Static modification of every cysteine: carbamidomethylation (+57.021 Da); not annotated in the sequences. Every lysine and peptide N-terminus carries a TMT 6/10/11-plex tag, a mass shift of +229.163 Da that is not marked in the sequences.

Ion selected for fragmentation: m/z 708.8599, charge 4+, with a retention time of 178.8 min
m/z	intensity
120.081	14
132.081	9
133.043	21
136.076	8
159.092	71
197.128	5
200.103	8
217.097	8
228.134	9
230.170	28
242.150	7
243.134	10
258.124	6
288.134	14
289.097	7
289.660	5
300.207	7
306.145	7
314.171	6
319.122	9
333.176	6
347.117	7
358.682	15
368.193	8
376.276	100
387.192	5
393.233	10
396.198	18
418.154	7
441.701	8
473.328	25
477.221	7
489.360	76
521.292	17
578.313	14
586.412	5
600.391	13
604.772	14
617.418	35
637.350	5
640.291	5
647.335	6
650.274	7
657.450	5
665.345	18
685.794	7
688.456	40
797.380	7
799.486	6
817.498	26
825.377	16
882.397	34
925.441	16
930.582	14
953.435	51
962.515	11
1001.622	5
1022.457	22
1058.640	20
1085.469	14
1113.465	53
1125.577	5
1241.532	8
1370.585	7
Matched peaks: 376.276 = y1; 489.360 = y2; 617.418 = y3; 688.456 = y4; 817.498 = y5; 930.582 = y6; 1001.622 = y7; 1058.640 = y8; 393.233 = b1; 521.292 = b2; 578.313 = b3; 665.345 = b4; 825.377 = b5; 882.397 = b6; 953.435 = b7; 1113.465 = b8; 1370.585 = b10; 600.391 = y3-NH3; 799.486 = y5-H2O; 647.335 = b4-H2O; 637.350 = a4; 797.380 = a5; 925.441 = a7; 1085.469 = a8; 200.103 = int(AQ); 228.134 = int(AVG); 242.150 = int(QL); 243.134 = int(LE); 258.124 = int(WA); 288.134 = int(AFS-H2O); 289.097 = int(CGA); 306.145 = int(AFS); 314.171 = int(ALE); 319.122 = int(CW-CO); 347.117 = int(CW); 418.154 = int(ACW); 120.081 = immonium F; 133.043 = immonium C(cam); 136.076 = immonium Y; 159.092 = immonium W; 230.170 = intact tag
Assignment: YQGSCGACWAFSAVGALEAQLK
Chance of being right: 0.99
Modifications: only the fixed ones
Bonds covered: 17 of 21
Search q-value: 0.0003
Source protein: Cathepsin S (CTSS, P25774)
Position in protein: 132-153
Measured neutral mass: 2831.410 Da
Order not shown by the fragments: W9-A10, F11-V14

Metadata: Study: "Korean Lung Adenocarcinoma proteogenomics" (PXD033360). Sample species: Homo sapiens. Recorded for this sample: material: lung tissue; clinical group: never-smoker lung adenocarcinoma without EGFR or ALK alteration; extract: tryptic peptides, high-pH reversed-phase fraction, global proteome; fraction: 11. The proteins had been digested by trypsin. Fragmentation was carried out by HCD, with Q Exactive as the instrument.